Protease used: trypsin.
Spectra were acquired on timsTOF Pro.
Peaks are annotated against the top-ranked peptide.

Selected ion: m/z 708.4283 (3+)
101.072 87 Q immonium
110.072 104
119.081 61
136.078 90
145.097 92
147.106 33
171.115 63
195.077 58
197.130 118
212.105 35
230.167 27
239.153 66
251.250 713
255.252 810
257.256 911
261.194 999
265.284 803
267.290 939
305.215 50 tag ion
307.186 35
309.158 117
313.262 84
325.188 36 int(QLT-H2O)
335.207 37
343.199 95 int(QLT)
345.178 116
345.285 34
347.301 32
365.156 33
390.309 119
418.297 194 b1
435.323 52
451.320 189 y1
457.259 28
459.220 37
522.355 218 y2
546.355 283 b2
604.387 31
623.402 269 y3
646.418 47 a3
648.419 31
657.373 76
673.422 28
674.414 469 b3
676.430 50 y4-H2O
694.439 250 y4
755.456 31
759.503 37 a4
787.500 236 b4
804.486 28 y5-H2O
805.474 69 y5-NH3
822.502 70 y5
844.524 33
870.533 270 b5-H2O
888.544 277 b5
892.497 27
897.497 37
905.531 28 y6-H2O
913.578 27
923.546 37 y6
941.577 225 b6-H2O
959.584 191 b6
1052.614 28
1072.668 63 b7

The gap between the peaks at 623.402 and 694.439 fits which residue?
The distance between the peaks is 71.037, which fits the residue mass of alanine (A), 71.037.

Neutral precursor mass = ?
First m/z − 1.00728, then × 3: 2122.263 Da.

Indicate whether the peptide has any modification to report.
Yes. The peptide carries the following: a TMTpro tag on the N-terminus and a TMTpro tag on K15.

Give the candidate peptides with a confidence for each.
(tmtpro)-IQQLTALGATQATAK(tmtpro)
P(correct): 0.99

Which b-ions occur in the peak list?
b1, b2, b3, b4, b5, b6 and b7.

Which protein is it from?
Prefoldin subunit 5 (Pfdn5, G3HV50), residues 139 to 153.

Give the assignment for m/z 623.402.
m/z 623.402 corresponds to y3, i.e. the last 3 residues (TAK), charge 1+.

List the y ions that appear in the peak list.
y1, y2, y3, y4, y5 and y6.